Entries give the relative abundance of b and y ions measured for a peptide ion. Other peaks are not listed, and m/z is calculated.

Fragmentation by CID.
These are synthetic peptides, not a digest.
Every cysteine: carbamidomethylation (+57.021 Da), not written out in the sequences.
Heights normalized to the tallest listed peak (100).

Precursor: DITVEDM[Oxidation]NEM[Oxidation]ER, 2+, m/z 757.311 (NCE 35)
229.1183 2 b2
304.1616 5 y2
330.1660 10 b3
421.1626 1 y6²⁺
429.2344 6 b4
451.1969 12 y3
478.6761 1 y7²⁺
543.1973 5 y8²⁺
558.2770 11 b5
580.2396 8 y4
592.7316 22 y9²⁺
643.2554 100 y10²⁺
673.3039 5 b6
694.2825 17 y5
699.7974 3 y11²⁺
820.3393 6 b7
841.3179 12 y6
934.3823 4 b8
956.3448 51 y7
1063.4248 8 b9
1085.3875 79 y8
1184.4558 16 y9
1210.4602 4 b10
1285.5035 6 y10
1339.5028 5 b11

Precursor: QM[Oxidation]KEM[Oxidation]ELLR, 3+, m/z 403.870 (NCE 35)
144.6051 1 y2²⁺
175.1190 32 y1
201.1472 6 y3²⁺
265.6685 3 y4²⁺
267.1230 1 b4²⁺
276.1013 5 b2
288.2030 100 y2
339.1862 24 y5²⁺
340.6407 4 b5²⁺
401.2871 7 y3
403.7075 1 y6²⁺
405.1620 1 b6²⁺
461.7041 2 b7²⁺
467.7549 86 y7²⁺
518.2461 4 b8²⁺
530.3297 58 y4
533.2388 3 b4
541.2726 18 y8²⁺
677.3651 1 y5
806.4077 1 y6
809.3168 1 b6

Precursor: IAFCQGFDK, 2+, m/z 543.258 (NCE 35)
185.1284 12 b2
262.1397 5 y2
297.6477 1 y5²⁺
332.1969 4 b3
377.6631 1 y6²⁺
409.2082 3 y3
451.1973 100 y7²⁺
466.2296 10 y4
486.7158 9 y8²⁺
492.2275 3 b4
594.2882 11 y5
620.2861 4 b5
677.3076 2 b6
754.3188 30 y6
824.3760 4 b7
901.3873 85 y7
939.4029 6 b8
972.4244 19 y8

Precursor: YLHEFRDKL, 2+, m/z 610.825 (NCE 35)
260.1969 4 y2
266.1661 1 y4²⁺
272.1317 1 b4²⁺
277.1547 2 b2
345.6659 1 b5²⁺
375.2238 2 y3
404.2216 1 y6²⁺
414.2136 13 b3
472.7511 100 y7²⁺
481.2299 3 b7²⁺
529.2931 11 y8²⁺
531.3250 5 y4
543.2562 8 b4
545.2775 46 b8²⁺
678.3933 21 y5
690.3246 1 b5
807.4359 21 y6
846.4257 2 b6
944.4948 13 y7
961.4526 8 b7
1057.5789 1 y8

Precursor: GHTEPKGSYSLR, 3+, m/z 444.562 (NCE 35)
175.1190 2 y1
195.0876 34 b2
213.0926 1 b4²⁺
261.6190 1 b5²⁺
269.6528 3 y4²⁺
288.2030 2 y2
296.1353 6 b3
325.6665 4 b6²⁺
341.6796 2 y6²⁺
354.1772 1 b7²⁺
375.2350 8 y3
397.6932 2 b8²⁺
405.7271 7 y7²⁺
425.1779 39 b4
454.2534 75 y8²⁺
479.2249 1 b9²⁺
518.7747 9 y9²⁺
522.2307 3 b5
538.2984 10 y4
569.2986 100 y10²⁺
579.2829 1 b11²⁺
625.3304 5 y5
637.8280 1 y11²⁺
650.3256 4 b6
682.3519 40 y6
707.3471 1 b7
794.3792 1 b8
810.4468 1 y7
907.4996 2 y8
957.4424 1 b9
1044.4745 1 b10

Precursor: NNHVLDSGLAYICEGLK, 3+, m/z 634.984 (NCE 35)
229.0931 2 b2
233.1139 1 b4²⁺
260.1969 4 y2
303.6494 1 y5²⁺
317.2183 6 y3
347.1694 1 b6²⁺
360.1915 8 y6²⁺
366.1520 1 b3
419.1961 3 b8²⁺
441.7231 47 y7²⁺
446.2609 11 y4
465.2205 2 b4
475.7382 43 b9²⁺
477.2417 28 y8²⁺
511.2567 63 b10²⁺
533.7837 6 y9²⁺
562.2944 5 y10²⁺
578.3045 14 b5
592.7884 100 b11²⁺
605.8105 5 y11²⁺
606.2916 66 y5
649.3304 34 b12²⁺
663.3239 1 y12²⁺
693.3315 4 b6
719.3756 67 y6
729.3457 15 b13²⁺
769.4001 2 y14²⁺
780.3635 3 b7
793.8670 20 b14²⁺
822.3777 16 b15²⁺
837.3849 9 b8
878.9198 76 b16²⁺
882.4390 73 y7
950.4690 18 b9
953.4761 25 y8
1021.5061 26 b10
1066.5602 2 y9
1123.5817 2 y10
1184.5695 7 b11
1297.6536 1 b12
1457.6842 1 b13
1643.7483 1 b15

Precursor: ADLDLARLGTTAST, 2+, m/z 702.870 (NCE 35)
207.0975 3 y2
278.1347 6 y3
300.1554 3 b3
378.2060 1 b7²⁺
379.1823 10 y4
415.1823 11 b4
434.7480 1 b8²⁺
439.2405 1 y9²⁺
463.2587 1 b9²⁺
480.2300 21 y5
495.7826 2 y10²⁺
528.2664 21 b5
537.2515 21 y6
553.2960 1 y11²⁺
564.3064 15 b11²⁺
599.3035 32 b6
599.8250 49 b12²⁺
609.8381 15 y12²⁺
643.3409 100 b13²⁺
650.3356 44 y7
667.3515 1 y13²⁺
755.4046 67 b7
806.4366 40 y8
868.4887 86 b8
877.4738 46 y9
925.5101 63 b9
990.5579 12 y10
1026.5579 51 b10
1105.5848 13 y11
1127.6055 45 b11
1198.6426 72 b12
1218.6688 1 y12
1285.6747 1 b13

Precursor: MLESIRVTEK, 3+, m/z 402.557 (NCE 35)
138.5813 1 y2²⁺
147.1128 1 y1
189.1052 1 y3²⁺
245.1318 8 b2
276.1554 1 y2
316.6899 1 y5²⁺
365.6995 1 b6²⁺
373.2320 1 y6²⁺
374.1744 1 b3
377.2031 1 y3
415.2336 1 b7²⁺
461.2065 1 b4
465.7575 1 b8²⁺
476.2715 1 y4
530.2788 1 b9²⁺
537.8113 100 y9²⁺
574.2905 1 b5
632.3726 1 y5
730.3916 1 b6
745.4567 1 y6
829.4600 1 b7
832.4887 1 y7
930.5077 1 b8
961.5313 1 y8

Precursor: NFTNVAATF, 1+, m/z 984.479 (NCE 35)
338.1711 1 y3
363.1663 2 b3
409.2082 1 y4
477.2092 3 b4
508.2766 3 y5
576.2776 41 b5
622.3195 4 y6
647.3148 28 b6
718.3519 54 b7
723.3672 7 y7
819.3995 100 b8
870.4356 1 y8

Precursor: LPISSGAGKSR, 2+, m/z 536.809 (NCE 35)
175.1190 1 y1
211.1441 9 b2
259.6559 1 y5²⁺
262.1510 2 y2
288.1666 1 y6²⁺
324.2282 4 b3
331.6826 2 y7²⁺
375.1987 5 y8²⁺
390.2459 1 y3
406.2372 1 b9²⁺
411.2602 7 b4
431.7407 16 y9²⁺
447.2674 6 y4
480.2671 100 y10²⁺
498.2922 3 b5
518.3045 15 y5
555.3137 1 b6
575.3260 16 y6
626.3508 2 b7
662.3580 25 y7
683.3723 1 b8
749.3900 42 y8
811.4672 3 b9
862.4741 20 y9
898.4993 1 b10
959.5269 3 y10

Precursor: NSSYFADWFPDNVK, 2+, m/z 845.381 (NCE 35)
246.1812 1 y2
289.1143 1 b3
360.2242 2 y3
452.1776 1 b4
453.2294 1 y7²⁺
475.2511 3 y4
546.2615 1 y9²⁺
572.3038 100 y5
599.2460 4 b5
619.7957 1 y10²⁺
670.2831 5 b6
701.3273 4 y11²⁺
719.3723 51 y6
744.8433 5 y12²⁺
785.3101 11 b7
788.3594 3 y13²⁺
905.4516 19 y7
971.3893 23 b8
1020.4785 27 y8
1091.5156 29 y9
1118.4578 55 b9
1215.5105 2 b10
1238.5841 33 y10
1330.5375 2 b11
1401.6473 11 y11
1444.5804 4 b12
1488.6794 5 y12
1543.6488 7 b13
1575.7114 1 y13

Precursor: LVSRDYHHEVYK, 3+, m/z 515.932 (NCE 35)
147.1128 1 y1
213.1598 2 b2
286.1635 1 b5²⁺
310.1761 4 y2
338.1767 14 y5²⁺
406.7061 4 y6²⁺
409.2445 5 y3
436.2247 7 b7²⁺
456.2929 1 b4
488.2378 100 y7²⁺
504.7541 10 b8²⁺
538.2871 6 y4
545.7513 1 y8²⁺
569.2755 13 b9²⁺
571.3198 72 b5
618.8096 25 b10²⁺
623.8018 1 y9²⁺
667.3178 23 y10²⁺
675.3461 19 y5
700.3413 27 b11²⁺
716.8521 6 y11²⁺
734.3832 4 b6
812.4050 1 y6
871.4421 9 b7
1008.5010 1 b8

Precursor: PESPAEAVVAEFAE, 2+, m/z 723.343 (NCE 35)
219.0975 3 y2
227.1026 1 b2
314.1347 2 b3
366.1660 14 y3
411.1874 1 b4
482.2245 3 b5
495.2086 13 y4
566.2457 47 y5
611.2672 13 b6
665.3141 91 y6
682.3043 18 b7
764.3825 18 y7
781.3727 100 b8
835.4196 11 y8
880.4411 68 b9
951.4782 22 b10
964.4622 3 y9
1035.4993 1 y10
1080.5208 28 b11
1132.5521 4 y11
1227.5892 4 b12
1298.6263 2 b13

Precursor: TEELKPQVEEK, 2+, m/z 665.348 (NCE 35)
231.0975 15 b2
276.1554 8 y2
301.1632 1 b5²⁺
316.6661 1 y5²⁺
360.1401 27 b3
365.1925 1 y6²⁺
405.1980 3 y3
413.7189 1 b7²⁺
429.2400 2 y7²⁺
463.2531 1 b8²⁺
473.2242 16 b4
485.7820 3 y8²⁺
504.2664 4 y4
527.7744 1 b9²⁺
592.2957 1 b10²⁺
601.3192 4 b5
632.3250 2 y5
698.3719 1 b6
729.3777 100 y6
826.4305 2 b7
857.4727 30 y7
925.4989 6 b8
970.5568 20 y8
1054.5415 19 b9
1099.5994 11 y9
1183.5841 8 b10
1228.6420 1 y10